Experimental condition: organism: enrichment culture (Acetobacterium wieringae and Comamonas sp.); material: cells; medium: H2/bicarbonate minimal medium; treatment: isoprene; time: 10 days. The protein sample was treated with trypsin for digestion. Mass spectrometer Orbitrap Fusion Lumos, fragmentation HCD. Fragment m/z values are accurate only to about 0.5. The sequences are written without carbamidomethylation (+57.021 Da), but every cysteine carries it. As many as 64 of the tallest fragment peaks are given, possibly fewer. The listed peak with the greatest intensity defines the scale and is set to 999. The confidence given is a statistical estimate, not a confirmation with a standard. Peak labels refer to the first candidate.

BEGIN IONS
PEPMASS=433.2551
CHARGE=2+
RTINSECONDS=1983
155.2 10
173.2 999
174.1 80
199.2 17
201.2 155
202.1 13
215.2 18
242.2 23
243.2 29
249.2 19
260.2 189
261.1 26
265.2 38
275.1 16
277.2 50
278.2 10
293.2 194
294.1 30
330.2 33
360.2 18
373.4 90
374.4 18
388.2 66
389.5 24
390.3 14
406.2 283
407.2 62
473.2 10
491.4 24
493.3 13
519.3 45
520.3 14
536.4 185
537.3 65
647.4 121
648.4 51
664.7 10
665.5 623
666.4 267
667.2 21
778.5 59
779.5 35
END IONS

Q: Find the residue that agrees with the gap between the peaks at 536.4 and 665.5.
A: The peaks are 129.1 apart, matching glutamate (E) with residue mass 129.0.

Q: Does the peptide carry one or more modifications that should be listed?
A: No modification to report.

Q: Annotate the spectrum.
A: 260.2 (y2 +IK), 373.4 (y3 +L), 536.4 (y4 +Y), 665.5 (y5 +E), 778.5 (y6 +L), 201.2 (b2 +SL), 330.2 (b3 +E), 493.3 (b4 +Y), 242.2 (y2-H2O), 243.2 (y2-NH3), 519.3 (y4-NH3), 647.4 (y5-H2O), 173.2 (a2), 374.4 (y3 M+1), 520.3 (y4-NH3 M+1), 537.3 (y4 M+1), 666.4 (y5 M+1), 779.5 (y6 M+1)

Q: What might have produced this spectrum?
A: SLEYLIK
Certainty: 0.99

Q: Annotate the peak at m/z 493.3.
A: Peak m/z 493.3 -> b4: the first 4 residues (SLEY), charge 1+.

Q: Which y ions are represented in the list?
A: y2, y3, y4, y5 and y6.

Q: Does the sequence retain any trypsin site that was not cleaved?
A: There are none.